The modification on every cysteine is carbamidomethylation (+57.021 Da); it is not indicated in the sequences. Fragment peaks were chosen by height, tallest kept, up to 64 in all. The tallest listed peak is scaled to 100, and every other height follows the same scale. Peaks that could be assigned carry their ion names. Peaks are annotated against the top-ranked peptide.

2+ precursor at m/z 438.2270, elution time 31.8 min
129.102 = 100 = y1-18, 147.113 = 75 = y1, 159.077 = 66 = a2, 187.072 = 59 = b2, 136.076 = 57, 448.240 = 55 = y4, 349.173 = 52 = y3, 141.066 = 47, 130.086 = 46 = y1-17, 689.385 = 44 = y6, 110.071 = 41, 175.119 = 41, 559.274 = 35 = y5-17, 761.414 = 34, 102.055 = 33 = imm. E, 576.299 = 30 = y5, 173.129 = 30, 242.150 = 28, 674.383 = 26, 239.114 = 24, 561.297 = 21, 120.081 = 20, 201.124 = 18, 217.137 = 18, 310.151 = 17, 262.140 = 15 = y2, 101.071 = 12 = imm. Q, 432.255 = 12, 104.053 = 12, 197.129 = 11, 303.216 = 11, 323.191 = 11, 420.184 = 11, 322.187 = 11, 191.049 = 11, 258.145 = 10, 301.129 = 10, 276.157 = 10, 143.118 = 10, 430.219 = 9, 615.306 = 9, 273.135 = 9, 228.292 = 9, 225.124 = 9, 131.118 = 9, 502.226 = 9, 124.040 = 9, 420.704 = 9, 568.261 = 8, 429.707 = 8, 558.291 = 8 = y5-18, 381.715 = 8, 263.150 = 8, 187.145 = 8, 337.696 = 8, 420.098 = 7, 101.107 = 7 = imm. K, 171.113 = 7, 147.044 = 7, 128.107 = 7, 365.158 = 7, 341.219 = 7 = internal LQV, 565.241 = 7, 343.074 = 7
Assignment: GELQVSDK (99%)
Molecular formula: C36H62N10O15 | Calculated monoisotopic mass: 874.4396 Da | Mass error: -0.2 ppm | Share of listed intensity explained: 47% | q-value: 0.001 | Protein match: Ribosome maturation protein SBDS (101735480, A0A8R1WMR5) | Position in protein: 92-99 | Measured neutral mass: 874.439 Da

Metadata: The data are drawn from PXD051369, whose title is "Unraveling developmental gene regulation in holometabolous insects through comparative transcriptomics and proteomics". The material is from Bombyx mori. Recorded for this sample: material: whole animal; time: egg, freshly laid (white); stage: egg. The digestion used trypsin. Setup: Orbitrap Exploris 480, HCD.